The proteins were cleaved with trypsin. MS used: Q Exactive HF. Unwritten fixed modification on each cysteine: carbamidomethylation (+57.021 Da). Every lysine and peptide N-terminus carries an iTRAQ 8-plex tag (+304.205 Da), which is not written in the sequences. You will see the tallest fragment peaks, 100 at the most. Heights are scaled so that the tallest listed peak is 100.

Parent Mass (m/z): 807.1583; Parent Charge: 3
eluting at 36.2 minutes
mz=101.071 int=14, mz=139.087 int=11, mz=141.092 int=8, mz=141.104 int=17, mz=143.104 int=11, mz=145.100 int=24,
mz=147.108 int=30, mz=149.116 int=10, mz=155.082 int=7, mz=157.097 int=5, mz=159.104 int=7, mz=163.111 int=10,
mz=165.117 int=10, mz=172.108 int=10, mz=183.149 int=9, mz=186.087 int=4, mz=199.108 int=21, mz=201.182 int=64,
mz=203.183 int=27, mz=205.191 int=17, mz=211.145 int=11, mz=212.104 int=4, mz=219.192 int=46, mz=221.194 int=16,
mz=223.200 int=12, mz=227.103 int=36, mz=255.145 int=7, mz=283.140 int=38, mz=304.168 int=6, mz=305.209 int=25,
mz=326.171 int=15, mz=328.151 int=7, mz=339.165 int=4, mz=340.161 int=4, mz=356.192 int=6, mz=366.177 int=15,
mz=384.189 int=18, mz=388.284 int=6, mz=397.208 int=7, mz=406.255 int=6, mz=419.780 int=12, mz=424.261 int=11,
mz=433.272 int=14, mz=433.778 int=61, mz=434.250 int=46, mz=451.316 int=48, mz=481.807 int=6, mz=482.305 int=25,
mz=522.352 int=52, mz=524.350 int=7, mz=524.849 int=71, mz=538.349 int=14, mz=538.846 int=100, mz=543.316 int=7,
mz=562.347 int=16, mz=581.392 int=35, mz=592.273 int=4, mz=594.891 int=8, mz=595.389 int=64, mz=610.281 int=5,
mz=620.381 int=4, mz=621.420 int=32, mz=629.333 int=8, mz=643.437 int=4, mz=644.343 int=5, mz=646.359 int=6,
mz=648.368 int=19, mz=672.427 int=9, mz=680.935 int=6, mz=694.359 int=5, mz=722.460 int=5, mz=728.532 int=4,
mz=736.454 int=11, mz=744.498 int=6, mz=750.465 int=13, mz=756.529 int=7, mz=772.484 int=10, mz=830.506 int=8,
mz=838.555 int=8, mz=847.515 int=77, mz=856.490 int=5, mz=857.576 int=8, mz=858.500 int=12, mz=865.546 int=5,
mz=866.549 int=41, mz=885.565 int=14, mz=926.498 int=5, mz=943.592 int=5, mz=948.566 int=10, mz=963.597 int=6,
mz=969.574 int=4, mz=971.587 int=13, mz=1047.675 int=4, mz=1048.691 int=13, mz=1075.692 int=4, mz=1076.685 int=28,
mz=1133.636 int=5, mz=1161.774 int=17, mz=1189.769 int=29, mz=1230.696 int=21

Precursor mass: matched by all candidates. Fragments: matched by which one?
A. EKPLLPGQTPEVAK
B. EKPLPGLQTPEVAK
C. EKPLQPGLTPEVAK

Option A, EKPLLPGQTPEVAK. Compare the matched b and y ions: 20 for A, 16 for B and 15 for C.

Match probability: 0.99
What each peak is:
  101.071 Q immonium
  155.082 int(PG)
  183.149 int(PL-CO)
  186.087 int(GQ)
  199.108 int(TP)
  211.145 int(PL)
  227.103 int(PE)
  283.140 int(PGQ)
  305.209 intact tag
  326.171 int(PEV)
  328.151 int(TPE)
  384.189 int(PGQT)
  397.208 int(PEVA)
  406.255 a1
  424.261 y5++
  433.778 b2++
  434.250 b1
  451.316 y1
  482.305 b3++
  522.352 y2
  538.846 b4++
  595.389 b5++
  610.281 int(PGQTPE)
  621.420 y3
  643.437 int(KPL)
  672.427 b7++
  736.454 b8++
  750.465 y4
  756.529 int(KPLL)
  838.555 a2
  847.515 y5
  866.549 b2
  948.566 y6
  963.597 b3
  1048.691 a4
  1076.685 b4
  1133.636 y8
  1161.774 a5
  1189.769 b5
  1230.696 y9